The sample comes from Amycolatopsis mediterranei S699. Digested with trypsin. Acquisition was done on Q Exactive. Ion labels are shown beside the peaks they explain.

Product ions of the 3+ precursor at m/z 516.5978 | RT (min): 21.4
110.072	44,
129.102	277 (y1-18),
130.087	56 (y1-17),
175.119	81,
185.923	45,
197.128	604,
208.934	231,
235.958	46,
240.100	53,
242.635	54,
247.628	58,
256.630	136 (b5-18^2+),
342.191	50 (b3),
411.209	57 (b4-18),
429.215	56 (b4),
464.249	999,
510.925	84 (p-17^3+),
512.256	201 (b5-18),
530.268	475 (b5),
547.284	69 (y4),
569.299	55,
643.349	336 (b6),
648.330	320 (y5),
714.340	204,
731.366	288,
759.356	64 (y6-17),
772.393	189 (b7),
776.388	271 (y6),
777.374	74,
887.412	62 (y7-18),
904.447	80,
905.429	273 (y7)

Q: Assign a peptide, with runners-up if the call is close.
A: RGQSTLEQTDREK
Confidence in the match: high

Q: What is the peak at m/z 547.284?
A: The ion y4 gives the peak at m/z 547.284; it corresponds to the last 4 residues (DREK), charge 1+.

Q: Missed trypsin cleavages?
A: Cleavage was missed after R1 and R11, for a total of 2.

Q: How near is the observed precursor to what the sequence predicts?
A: Theoretical m/z = 516.5973, thus error = +1.0 ppm.

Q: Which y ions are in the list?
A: y4, y5, y6 and y7.